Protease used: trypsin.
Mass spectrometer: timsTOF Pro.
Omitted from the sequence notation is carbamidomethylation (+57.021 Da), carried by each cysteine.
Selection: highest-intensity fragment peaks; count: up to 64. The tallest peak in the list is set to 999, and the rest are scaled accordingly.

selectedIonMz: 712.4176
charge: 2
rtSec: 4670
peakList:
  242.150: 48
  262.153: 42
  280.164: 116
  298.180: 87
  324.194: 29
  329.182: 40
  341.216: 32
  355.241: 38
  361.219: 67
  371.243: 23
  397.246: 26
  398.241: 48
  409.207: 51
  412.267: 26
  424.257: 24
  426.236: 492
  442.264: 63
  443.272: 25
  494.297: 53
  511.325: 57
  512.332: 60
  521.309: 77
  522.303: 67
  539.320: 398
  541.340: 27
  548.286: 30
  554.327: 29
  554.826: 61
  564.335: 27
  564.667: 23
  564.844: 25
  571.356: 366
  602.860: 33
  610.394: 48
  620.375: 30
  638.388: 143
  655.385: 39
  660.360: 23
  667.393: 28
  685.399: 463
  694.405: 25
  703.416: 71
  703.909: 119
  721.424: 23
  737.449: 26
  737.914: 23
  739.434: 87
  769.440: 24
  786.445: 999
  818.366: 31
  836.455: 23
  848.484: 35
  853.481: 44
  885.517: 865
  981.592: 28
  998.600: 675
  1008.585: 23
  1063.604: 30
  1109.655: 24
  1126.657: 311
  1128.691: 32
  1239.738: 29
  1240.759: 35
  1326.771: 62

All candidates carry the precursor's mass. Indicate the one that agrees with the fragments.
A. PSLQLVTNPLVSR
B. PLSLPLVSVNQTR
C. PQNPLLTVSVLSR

Selected: A, PSLQLVTNPLVSR. How many b and y ions match? 18 for A, 3 for B and 2 for C.

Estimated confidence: 95%
Lower-ranked matches: PSLQIVTNPLVSR (5%)
Identified fragments for the first candidate:
internal-LQ 242.150
y(2) 262.153
b(3)-H2O 280.164
b(3) 298.180
internal-SLQ 329.182
internal-QLV 341.216
y(3) 361.219
internal-PLVS 397.246
a(4) 398.241
b(4)-NH3 409.207
internal-NPLV 424.257
b(4) 426.236
internal-SLQL 442.264
a(5) 511.325
b(5)-H2O 521.309
b(5) 539.320
y(5)-NH3 554.327
y(10)-H2O^2 554.826
y(5) 571.356
a(6) 610.394
y(11)^2 620.375
b(6) 638.388
y(12)-NH3^2 655.385
y(6)-H2O 667.393
y(6) 685.399
p-H2O^2 703.416
p-NH3^2 703.909
b(7)-H2O 721.424
b(7) 739.434
y(7) 786.445
b(8)-NH3 836.455
b(8) 853.481
y(8) 885.517
y(9) 998.600
b(10) 1063.604
y(10) 1126.657
y(11) 1239.738
y(12) 1326.771